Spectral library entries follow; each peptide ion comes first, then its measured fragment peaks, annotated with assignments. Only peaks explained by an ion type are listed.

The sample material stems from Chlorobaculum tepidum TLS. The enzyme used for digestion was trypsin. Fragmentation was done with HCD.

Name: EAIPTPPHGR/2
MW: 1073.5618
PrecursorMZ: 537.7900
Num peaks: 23
183.076 8 b2-H2O
183.149 3 int(IP-CO)
199.108 12 int(PT)
201.087 39 b2
211.145 2 int(IP)
232.141 3 y2
282.156 51 y5^2
282.182 2 int(AIP)
296.160 2 b3-H2O
314.173 3 b3
332.680 2 y6^2
369.200 3 y3
372.200 2 y7-H2O^2
381.207 15 y7^2
466.252 11 y4
528.784 5 precursor-H2O^2
546.279 4 y5-NH3
563.305 43 y5
664.353 11 y6
743.395 5 y7-H2O
744.381 2 y7-NH3
761.405 100 y7
874.486 3 y8
Assignment confidence: very strong

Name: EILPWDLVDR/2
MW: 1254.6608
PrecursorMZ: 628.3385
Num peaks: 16
183.149 5 int(LP-CO)
211.144 7 int(LP)
215.139 78 a2
225.123 13 b2-H2O
243.134 40 b2
256.144 12 int(PW-CO)
284.139 9 int(PW)
389.213 7 y3
399.166 8 int(PWD)
450.732 39 y7^2
502.298 21 y4
512.249 6 int(LPWD)
617.325 30 y5
803.404 31 y6
900.458 100 y7
1013.541 15 y8
Assignment confidence: very strong

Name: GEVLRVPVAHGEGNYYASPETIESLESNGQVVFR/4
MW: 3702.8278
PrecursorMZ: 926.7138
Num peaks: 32
187.144 30 int(TI-CO)
199.107 22 int(PE-CO)
201.123 16 int(SL)
215.139 39 int(TI)
227.102 43 int(PE)
243.133 19 int(IE)
310.139 61 int(PET-H2O)
322.188 48 y2
328.150 46 int(PET)
421.255 36 y3
654.393 26 b6
705.402 33 y6
708.370 19 b14^2
708.872 32 b14^2 M+1
789.903 74 b15^2
819.447 44 y7
871.433 59 b16^2
906.479 100 y8
906.955 41 b17^2
921.552 22 b9
941.464 42 b18-H2O^2
941.964 71 b18-NH3^2
950.471 76 b18^2
1017.516 21 y9-H2O
1035.521 94 y9
1058.613 26 b10
1105.030 23 b21-H2O^2
1105.534 45 b21-NH3^2
1235.627 51 y11
1236.637 54 y11 M+1
1364.674 24 y12
1365.678 33 y12 M+1
Assignment confidence: very strong

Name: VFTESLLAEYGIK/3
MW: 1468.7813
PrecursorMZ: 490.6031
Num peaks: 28
183.113 6 int(SL-H2O)
185.128 8 int(LA)
201.087 17 int(AE)
201.124 10 int(SL)
203.102 9 int(TE-CO)
213.087 8 int(TE-H2O)
219.149 17 a2
221.128 9 int(FT-CO)
231.098 12 int(TE)
231.112 9 int(FT-H2O)
247.144 15 b2
249.123 11 int(FT)
260.197 11 y2
300.119 19 int(TES-H2O)
317.219 27 y3
318.128 11 int(TES)
330.181 9 b3-H2O
348.190 8 b3
350.135 7 int(EYG)
421.172 17 int(AEYG)
480.282 40 y4
546.257 15 b5-H2O
591.315 11 y5-H2O
609.324 26 y5
659.337 8 b6-H2O
680.361 100 y6
793.445 40 y7
993.562 10 y9
Assignment confidence: very strong